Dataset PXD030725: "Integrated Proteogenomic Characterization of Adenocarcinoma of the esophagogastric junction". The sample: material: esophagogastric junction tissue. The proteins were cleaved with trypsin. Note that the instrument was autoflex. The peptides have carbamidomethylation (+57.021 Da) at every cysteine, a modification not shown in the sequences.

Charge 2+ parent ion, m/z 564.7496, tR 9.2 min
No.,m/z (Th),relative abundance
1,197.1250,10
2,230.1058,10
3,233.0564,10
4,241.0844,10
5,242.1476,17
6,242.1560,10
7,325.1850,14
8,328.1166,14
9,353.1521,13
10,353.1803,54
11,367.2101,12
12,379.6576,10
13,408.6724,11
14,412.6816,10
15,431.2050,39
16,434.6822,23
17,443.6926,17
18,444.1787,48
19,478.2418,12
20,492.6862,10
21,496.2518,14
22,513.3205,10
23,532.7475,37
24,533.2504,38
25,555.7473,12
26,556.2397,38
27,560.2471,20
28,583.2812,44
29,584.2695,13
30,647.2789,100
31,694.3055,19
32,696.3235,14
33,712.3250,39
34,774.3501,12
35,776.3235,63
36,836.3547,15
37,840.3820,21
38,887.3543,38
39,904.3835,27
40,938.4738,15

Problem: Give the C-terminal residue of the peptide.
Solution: Lysine, i.e. K.

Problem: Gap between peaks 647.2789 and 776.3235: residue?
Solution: The spacing of 129.0446 matches glutamate (E), whose residue mass is 129.0426.

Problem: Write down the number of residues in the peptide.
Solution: Length: 9 residues.

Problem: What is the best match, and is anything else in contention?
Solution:
#1 [-17.0265]-QIQESEHM[+15.9949]K, probability 0.99

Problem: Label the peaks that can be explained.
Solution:
- 197.1250: a2
- 242.1476: internal IQ
- 325.1850: a3
- 353.1803: b3
- 367.2101: y3-CH4SO
- 379.6576: y6-H2O++
- 431.2050: y3
- 443.6926: y7-H2O++
- 444.1787: y7-NH3++
- 496.2518: y4-CH4SO
- 532.7475: precursor-CH4SO++
- 533.2504: precursor-CH4SO++ M+1
- 555.7473: precursor-H2O++
- 556.2397: precursor-NH3++
- 560.2471: y4
- 583.2812: y5-CH4SO
- 647.2789: y5
- 712.3250: y6-CH4SO
- 776.3235: y6
- 840.3820: y7-CH4SO
- 887.3543: y7-NH3
- 904.3835: y7

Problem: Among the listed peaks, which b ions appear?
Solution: b3.

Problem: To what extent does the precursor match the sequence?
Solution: -6.3 ppm, based on a calculated m/z of 564.7531.

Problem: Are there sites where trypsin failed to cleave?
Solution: No missed cleavages.